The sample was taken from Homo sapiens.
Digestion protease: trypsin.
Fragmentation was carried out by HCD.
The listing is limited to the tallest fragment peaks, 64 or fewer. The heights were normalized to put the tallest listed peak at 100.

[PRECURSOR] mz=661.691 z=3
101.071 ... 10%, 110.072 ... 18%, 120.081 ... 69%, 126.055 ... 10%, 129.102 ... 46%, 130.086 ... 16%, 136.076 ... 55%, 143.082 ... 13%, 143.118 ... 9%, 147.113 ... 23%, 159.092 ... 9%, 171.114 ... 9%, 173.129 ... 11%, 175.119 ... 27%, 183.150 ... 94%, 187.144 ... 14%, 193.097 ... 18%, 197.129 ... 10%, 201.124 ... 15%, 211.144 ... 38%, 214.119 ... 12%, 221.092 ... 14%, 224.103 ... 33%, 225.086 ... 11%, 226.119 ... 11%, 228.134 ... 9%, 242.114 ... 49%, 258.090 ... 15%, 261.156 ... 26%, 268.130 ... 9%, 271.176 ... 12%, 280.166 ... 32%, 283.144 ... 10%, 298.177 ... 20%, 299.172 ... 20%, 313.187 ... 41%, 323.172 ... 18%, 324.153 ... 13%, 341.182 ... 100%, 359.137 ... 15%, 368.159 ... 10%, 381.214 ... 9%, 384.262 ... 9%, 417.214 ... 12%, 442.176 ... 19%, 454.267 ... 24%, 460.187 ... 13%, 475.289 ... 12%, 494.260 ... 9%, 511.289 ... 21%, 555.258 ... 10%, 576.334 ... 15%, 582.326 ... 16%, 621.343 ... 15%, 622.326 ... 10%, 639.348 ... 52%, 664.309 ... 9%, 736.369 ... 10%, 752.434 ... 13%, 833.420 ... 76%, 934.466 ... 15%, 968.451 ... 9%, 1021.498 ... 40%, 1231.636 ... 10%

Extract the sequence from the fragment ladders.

Precursor record: m/z 661.691 | charge 3+ | neutral mass 1982.051 Da.

y-ion series, C-terminus onward, starting at 19.018 (water plus a proton):
y1 147.113: +128.095 = K
y2 261.156: +114.043 = N
y4 475.289: +214.133 = a gap that fits L/I + T (order open)
y5 576.334: +101.045 = T
y6 736.369: +160.035 = C(+57.02)
y7 833.420: +97.051 = P
y8 934.466: +101.046 = T
y9 1021.498: +87.032 = S
y11 1231.636: +210.138 = a gap that fits L/I + P (order open)
Difference between MH+ and the last y ion: 751.42 = a gap of unknown composition

Start at 1.007 (a proton) and follow the b series from the N-terminus:
b? 242.114: +241.107 = a gap of unknown composition
b? 341.182: +99.068 = V
b? 454.267: +113.085 = L/I
b? 511.289: +57.022 = G
b? 582.326: +71.037 = A
b? 639.348: +57.022 = G
b? 752.434: +113.086 = L/I

Combined: [241.107 Da]VLGAGL[210.138 Da]STPC(+57.02)T[214.133 Da]NK. These steps give only the mass of each gap. Each L may be isoleucine.

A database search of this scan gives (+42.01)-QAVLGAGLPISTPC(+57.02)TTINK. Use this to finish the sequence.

- (+42.01)-QA: calculated 241.106, observed 241.107
- PI: calculated 210.137, observed 210.138
- TI: calculated 214.132, observed 214.133
Whole peptide: calculated 1982.051 Da, measured 1982.051.

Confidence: confident
Assigned peaks:
* 101.07 = imm. Q
* 129.10 = y1-H2O
* 130.09 = y1-NH3
* 143.08 = a1
* 143.12 = int AV-CO
* 147.11 = y1
* 171.11 = int AV
* 173.13 = int IS-CO
* 183.15 = int LP-CO
* 201.12 = int IS
* 211.14 = int LP
* 214.12 = a2
* 224.10 = b2-H2O
* 225.09 = b2-NH3
* 228.13 = int IN
* 242.11 = b2
* 258.09 = int PC(+57.02)
* 261.16 = y2
* 280.17 = int PIS-H2O
* 298.18 = int PIS
* 299.17 = int LGAG
* 313.19 = a3
* 323.17 = b3-H2O
* 324.15 = b3-NH3
* 341.18 = b3
* 359.14 = int TPC(+57.02)
* 417.21 = y7^2
* 454.27 = b4
* 460.19 = int TPC(+57.02)T
* 475.29 = y4
* 494.26 = b5-NH3
* 511.29 = b5
* 576.33 = y5
* 582.33 = b6
* 621.34 = b7-H2O
* 622.33 = b7-NH3
* 639.35 = b7
* 736.37 = y6
* 752.43 = b8
* 833.42 = y7
* 934.47 = y8
* 1021.50 = y9
* 1231.64 = y11